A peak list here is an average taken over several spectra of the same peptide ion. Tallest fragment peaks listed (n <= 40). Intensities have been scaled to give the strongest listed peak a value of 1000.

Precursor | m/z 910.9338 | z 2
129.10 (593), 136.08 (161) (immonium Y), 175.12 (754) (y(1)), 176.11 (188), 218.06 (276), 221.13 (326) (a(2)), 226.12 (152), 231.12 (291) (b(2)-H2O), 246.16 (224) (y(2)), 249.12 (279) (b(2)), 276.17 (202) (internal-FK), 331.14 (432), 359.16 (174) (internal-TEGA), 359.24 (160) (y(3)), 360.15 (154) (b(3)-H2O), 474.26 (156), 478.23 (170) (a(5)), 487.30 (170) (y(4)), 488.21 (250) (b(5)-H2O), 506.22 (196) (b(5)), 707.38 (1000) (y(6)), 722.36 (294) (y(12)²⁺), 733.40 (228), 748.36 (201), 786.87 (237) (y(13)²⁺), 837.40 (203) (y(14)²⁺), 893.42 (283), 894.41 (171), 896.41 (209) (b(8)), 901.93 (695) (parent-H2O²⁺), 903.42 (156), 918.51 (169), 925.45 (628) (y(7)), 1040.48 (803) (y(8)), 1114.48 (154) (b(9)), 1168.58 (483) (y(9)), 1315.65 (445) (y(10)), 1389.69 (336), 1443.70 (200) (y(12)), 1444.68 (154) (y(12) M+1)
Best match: FTEGAFKDW[+31.9898]GYQLAR [0.99]
PTMs: dioxidation on W9 | Theoretical neutral mass: 1819.8529 Da | Cleavages seen: 12 of 14 | Source protein: Isocitrate dehydrogenase [NADP] (icd, P08200) | Protein positions: 236-250 | Species: Escherichia coli

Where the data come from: Organism of origin: Escherichia coli. Note that fragmentation was by HCD.